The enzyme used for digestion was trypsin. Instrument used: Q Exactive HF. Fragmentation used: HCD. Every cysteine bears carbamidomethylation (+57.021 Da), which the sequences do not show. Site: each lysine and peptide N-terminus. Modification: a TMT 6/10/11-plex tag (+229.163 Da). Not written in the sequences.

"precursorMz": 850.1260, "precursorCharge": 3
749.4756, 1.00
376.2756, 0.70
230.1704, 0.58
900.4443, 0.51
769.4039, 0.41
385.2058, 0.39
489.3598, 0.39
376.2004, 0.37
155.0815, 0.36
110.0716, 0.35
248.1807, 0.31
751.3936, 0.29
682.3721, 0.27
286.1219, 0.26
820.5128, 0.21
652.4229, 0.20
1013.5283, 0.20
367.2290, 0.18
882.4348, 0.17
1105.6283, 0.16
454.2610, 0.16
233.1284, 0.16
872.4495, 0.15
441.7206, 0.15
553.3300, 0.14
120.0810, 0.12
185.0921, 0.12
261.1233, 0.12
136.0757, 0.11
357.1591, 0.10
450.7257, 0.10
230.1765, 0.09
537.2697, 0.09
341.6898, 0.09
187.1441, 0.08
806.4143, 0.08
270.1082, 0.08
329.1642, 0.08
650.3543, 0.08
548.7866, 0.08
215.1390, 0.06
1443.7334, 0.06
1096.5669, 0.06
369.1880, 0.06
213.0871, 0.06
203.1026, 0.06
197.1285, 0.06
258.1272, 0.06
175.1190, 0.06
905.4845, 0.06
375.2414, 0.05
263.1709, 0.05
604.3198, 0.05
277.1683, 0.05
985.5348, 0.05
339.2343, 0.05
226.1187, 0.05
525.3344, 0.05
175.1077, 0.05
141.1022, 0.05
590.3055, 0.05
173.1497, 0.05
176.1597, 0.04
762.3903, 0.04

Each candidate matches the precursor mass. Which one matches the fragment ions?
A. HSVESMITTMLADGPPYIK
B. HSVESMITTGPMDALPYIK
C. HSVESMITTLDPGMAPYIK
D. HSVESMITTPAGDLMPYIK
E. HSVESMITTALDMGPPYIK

Answer: C
b and y ions that find a matching peak: 16 for A, 16 for B, 19 for C, 16 for D and 16 for E.

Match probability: 0.99
Marked peaks: imm. H (110.0716), imm. Y (136.0757), int PG (155.0815), int TT-CO (175.1077), int DP-CO (185.0921), int IT-CO (187.1441), int IT-H2O (197.1285), int TT (203.1026), int DP (213.0871), int IT (215.1390), whole tag (230.1704), int PY-CO (233.1284), int PY (261.1233), int DPG (270.1082), b3²⁺ (277.1683), int PGM (286.1219), a1 (339.2343), b4²⁺ (341.6898), int PGMA (357.1591), b1 (367.2290), y4²⁺ (375.2414), b5-H2O²⁺ (376.2004), y1 (376.2756), b5²⁺ (385.2058), b6-H2O²⁺ (441.7206), b6²⁺ (450.7257), b2 (454.2610), y2 (489.3598), a3 (525.3344), b8-H2O²⁺ (548.7866), b3 (553.3300), y3 (652.4229), b4 (682.3721), y4 (749.4756), b5-H2O (751.3936), b5 (769.4039), y5 (820.5128), a6 (872.4495), b6-H2O (882.4348), b6 (900.4443), a7 (985.5348), b7 (1013.5283), b8-H2O (1096.5669), y8 (1105.6283), b11 (1443.7334)